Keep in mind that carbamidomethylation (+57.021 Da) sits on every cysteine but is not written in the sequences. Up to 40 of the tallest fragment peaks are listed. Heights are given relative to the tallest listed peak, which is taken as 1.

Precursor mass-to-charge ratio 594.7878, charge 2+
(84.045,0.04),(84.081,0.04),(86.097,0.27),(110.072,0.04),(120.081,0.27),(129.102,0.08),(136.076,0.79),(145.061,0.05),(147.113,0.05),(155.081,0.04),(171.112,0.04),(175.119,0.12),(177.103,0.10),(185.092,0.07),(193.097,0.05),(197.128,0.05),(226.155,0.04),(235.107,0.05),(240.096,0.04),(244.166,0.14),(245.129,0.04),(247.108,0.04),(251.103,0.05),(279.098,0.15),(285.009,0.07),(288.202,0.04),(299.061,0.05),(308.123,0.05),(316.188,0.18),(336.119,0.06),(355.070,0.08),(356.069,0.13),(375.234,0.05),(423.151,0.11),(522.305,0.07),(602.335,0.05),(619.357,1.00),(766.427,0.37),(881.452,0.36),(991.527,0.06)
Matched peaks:
86.097	Imm-L/I
120.081	Imm-F
136.076	Imm-Y
145.061	b2
175.119	y1
235.107	internal-FS
245.129	internal-FP
251.103	internal-YD-CO
279.098	internal-YD
288.202	y2
308.123	b3
336.119	internal-GYD
375.234	y3
423.151	b4
522.305	y4
602.335	y5-NH3
619.357	y5
766.427	y6
881.452	y7
Peptide matches:
1) SGYDFPFSLR: 0.99
PTMs: none
Formula: C56H77N13O16
Theoretical neutral mass: 1187.5611 Da
Intensity explained: 73%
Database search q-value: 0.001
Organism: Sordaria macrospora

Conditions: The specimen is from Sordaria macrospora. Experimental condition: material: mycelium; medium: biomalt maize medium (BMM), liquid; time: 3 days growth; extract: anti-TagRFP-T pulldown, in-gel tryptic digest. Enzymatic digestion was performed using trypsin. Tandem mass spectra were obtained on Q Exactive HF. Fragment m/z values are singly charged equivalents where a charge could be assigned, and as recorded otherwise.